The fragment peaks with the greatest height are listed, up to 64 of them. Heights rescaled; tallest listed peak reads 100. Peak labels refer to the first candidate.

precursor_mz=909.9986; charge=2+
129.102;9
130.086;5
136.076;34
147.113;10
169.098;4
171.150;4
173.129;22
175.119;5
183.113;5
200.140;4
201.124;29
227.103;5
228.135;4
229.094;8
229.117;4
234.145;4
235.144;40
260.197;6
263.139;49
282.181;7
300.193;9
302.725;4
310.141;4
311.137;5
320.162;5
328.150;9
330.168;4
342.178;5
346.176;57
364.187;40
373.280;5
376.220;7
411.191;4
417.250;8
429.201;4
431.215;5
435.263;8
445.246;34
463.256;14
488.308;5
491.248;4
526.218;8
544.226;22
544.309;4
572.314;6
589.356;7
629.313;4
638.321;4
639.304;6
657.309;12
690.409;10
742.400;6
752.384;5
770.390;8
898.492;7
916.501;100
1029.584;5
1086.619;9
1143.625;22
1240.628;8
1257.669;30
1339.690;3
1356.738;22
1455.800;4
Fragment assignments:
147.113 → y1
260.197 → y2
373.280 → y3
488.308 → y4
589.356 → y5
690.409 → y6
916.501 → y8
1029.584 → y9
1143.625 → y11
572.314 → y11²⁺
1257.669 → y12
1356.738 → y13
1455.800 → y14
263.139 → b2
364.187 → b3
463.256 → b4
129.102 → y1-H2O
130.086 → y1-NH3
898.492 → y8-H2O
346.176 → b3-H2O
445.246 → b4-H2O
544.309 → b5-H2O
235.144 → a2
435.263 → a4
173.129 → internal VT-CO
183.113 → internal VT-H2O
201.124 → internal VT
227.103 → internal PE
228.135 → internal GGI
229.094 → internal NGG
229.117 → internal DL
282.181 → internal VTV-H2O
300.193 → internal VTV
310.141 → internal PET-H2O
328.150 → internal PET
330.168 → internal TDL
342.178 → internal NGGI
429.201 → internal PETT
431.215 → internal TTDL
544.226 → internal PETTD
657.309 → internal PETTDL
136.076 → imm Y
Top hit: YVTVVNGGIPETTDLLK
Probability: 0.99
Next best: none close
Chemical formula: C82H135N19O27; Precursor error: +2.8 ppm; Explained intensity: 85%; Cleavages seen: 13 of 16; Source protein: Aldehyde dehydrogenase (alh-4, A0A486WWU7)

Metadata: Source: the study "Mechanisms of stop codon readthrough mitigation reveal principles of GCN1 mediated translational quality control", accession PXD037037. The study covers Caenorhabditis elegans and Homo sapiens. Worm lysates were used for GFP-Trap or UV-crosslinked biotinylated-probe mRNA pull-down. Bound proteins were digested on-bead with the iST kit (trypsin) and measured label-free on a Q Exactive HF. The proteins had been digested by trypsin. Fragmentation was carried out by HCD, with Q Exactive HF as the instrument.